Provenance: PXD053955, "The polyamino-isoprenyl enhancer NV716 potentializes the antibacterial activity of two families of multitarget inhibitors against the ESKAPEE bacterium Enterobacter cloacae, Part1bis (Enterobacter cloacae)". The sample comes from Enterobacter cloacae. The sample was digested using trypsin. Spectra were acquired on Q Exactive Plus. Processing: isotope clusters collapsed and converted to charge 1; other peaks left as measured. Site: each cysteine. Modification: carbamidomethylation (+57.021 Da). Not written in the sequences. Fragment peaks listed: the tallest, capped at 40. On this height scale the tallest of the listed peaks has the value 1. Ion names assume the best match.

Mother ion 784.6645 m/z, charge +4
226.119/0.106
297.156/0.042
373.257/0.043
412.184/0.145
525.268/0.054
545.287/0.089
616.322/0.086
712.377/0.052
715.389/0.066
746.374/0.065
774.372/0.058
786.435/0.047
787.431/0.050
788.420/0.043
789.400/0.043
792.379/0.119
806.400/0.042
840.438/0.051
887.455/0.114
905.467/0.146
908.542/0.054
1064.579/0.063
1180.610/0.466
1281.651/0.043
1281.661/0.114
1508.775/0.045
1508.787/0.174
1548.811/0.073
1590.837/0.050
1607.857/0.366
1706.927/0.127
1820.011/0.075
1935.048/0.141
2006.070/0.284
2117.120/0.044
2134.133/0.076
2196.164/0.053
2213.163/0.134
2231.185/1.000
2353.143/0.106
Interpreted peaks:
  226.119 PQ internal
  297.156 PQA internal
  373.257 y3
  412.184 PQAD internal
  525.268 PQADL internal
  712.377 y6
  774.372 b7-H2O
  792.379 b7
  840.438 y7
  887.455 b8-H2O
  905.467 b8
  1180.610 y10
  1281.651 y11
  1508.787 y13
  1590.837 y14-NH3
  1607.857 y14
  1706.927 y15
  1820.011 y16
  1935.048 y17
  2006.070 y18
  2117.120 y19-NH3
  2134.133 y19
  2213.163 y20-H2O
  2231.185 y20
Peptide call: VGTYEELIPQADLVVNLTPDKQHSDVVR 99%
Molecular formula: C138H223N37O46 | Precursor mass error: +1.3 ppm | Cleavages seen: 14 of 27 | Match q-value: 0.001 | Observed mass: 3134.629 Da | Order taken from the database: V1-L7, N16-L17, P19-K21, H23-D25, V26-R28